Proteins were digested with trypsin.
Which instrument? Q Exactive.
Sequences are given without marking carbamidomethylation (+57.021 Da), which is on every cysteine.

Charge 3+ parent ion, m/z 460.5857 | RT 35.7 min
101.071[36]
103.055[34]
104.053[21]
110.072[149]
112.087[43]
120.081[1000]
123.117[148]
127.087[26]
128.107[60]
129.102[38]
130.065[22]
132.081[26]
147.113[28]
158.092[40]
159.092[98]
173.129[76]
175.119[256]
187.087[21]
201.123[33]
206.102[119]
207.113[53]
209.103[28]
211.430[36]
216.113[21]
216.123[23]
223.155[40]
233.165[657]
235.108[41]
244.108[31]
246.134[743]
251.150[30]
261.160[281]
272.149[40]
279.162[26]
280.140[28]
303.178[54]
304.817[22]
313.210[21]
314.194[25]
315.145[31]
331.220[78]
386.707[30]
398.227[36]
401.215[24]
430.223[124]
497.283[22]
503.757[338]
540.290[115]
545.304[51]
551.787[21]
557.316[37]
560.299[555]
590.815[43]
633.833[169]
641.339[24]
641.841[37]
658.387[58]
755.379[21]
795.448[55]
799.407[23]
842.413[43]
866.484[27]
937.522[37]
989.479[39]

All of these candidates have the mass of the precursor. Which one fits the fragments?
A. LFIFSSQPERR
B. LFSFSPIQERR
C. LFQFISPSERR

The peptide is LFIFSSQPERR (A).

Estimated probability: 99%
Identified fragments: imm Q 101.071; imm R-NH3 112.087; imm F 120.081; y1-NH3+ 158.092; y1+ 175.119; int. FS-CO 207.113; a2+ 233.165; int. FS 235.108; b2+ 261.160; y4++ 279.162; y2-H2O+ 313.210; y2-NH3+ 314.194; y2+ 331.220; y6++ 386.707; y7++ 430.223; y8++ 503.757; y4-NH3+ 540.290; y9-NH3++ 551.787; y4+ 557.316; y9++ 560.299; y10++ 633.833; y6-NH3+ 755.379; y7-NH3+ 842.413; y8-NH3+ 989.479